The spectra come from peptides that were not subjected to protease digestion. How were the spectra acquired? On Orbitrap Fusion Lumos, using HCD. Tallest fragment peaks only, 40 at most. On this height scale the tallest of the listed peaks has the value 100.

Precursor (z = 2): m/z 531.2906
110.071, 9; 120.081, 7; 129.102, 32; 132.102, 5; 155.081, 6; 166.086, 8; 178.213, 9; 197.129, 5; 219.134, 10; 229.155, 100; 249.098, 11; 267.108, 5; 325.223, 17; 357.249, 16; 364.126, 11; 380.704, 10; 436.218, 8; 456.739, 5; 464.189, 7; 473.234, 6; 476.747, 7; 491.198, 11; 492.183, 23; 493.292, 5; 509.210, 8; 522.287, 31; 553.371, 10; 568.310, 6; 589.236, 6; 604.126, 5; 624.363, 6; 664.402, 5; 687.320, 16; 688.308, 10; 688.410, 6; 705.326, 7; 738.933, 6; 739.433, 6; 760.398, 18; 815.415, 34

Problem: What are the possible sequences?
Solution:
1) QHDQPVKPL [99%]

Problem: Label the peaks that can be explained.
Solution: imm. H 110.071 | y1 132.102 | int(PV) 197.129 | y2 229.155 | b2-NH3 249.098 | int(PVK) 325.223 | y3 357.249 | b3-NH3 364.126 | b8-H2O^2+ 456.739 | b4-H2O 491.198 | b4-NH3 492.183 | b4 509.210 | p-H2O^2+ 522.287 | y5 553.371 | b5-NH3 589.236 | y6-NH3 664.402 | b6-H2O 687.320 | b6-NH3 688.308 | b6 705.326 | b7-H2O 815.415

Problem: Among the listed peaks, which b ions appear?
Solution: b4 and b6.